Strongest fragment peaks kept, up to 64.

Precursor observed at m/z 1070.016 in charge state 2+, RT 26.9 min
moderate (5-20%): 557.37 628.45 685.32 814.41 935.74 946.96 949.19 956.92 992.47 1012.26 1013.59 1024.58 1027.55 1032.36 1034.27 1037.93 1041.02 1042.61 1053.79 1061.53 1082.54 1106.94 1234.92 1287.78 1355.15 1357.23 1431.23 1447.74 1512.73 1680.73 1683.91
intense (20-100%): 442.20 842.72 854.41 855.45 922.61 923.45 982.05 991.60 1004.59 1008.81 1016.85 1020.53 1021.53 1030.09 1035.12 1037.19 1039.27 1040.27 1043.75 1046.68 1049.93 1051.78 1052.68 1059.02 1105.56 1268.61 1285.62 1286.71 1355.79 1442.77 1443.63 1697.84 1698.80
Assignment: VPVC[Carbamidomethyl]GAISSYNHPEADIGPR (almost certain)
Cleavages seen: 12 of 19 | Measured neutral mass: 2138.017 Da | Residues whose order the peaks leave open: P2-V3, G5-I7, P13-E14, I17-R20
Identified fragments:
m/z 442.20: y4
m/z 557.37: y5
m/z 628.45: y6
m/z 842.72: y16 2+
m/z 854.41: y8
m/z 855.45: y8 iso1
m/z 922.61: y17 2+
m/z 991.60: y9
m/z 992.47: y9 iso1
m/z 1020.53: y19 2+
m/z 1105.56: y10
m/z 1268.61: y11
m/z 1285.62: b12
m/z 1286.71: b12 iso1
m/z 1355.79: y12
m/z 1442.77: y13
m/z 1443.63: y13 iso1
m/z 1680.73: b16-NH3
m/z 1683.91: y16
m/z 1697.84: b16
m/z 1698.80: b16 iso1

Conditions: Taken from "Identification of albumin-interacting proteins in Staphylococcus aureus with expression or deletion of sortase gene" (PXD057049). This one is from Staphylococcus aureus. Sample conditions: genotype: wild type; treatment: albumin bait; extract: albumin pull-down. Protease for the digest: trypsin. These are CID spectra acquired on LTQ Orbitrap Elite. Expect fragment mass errors of up to 0.5 m/z.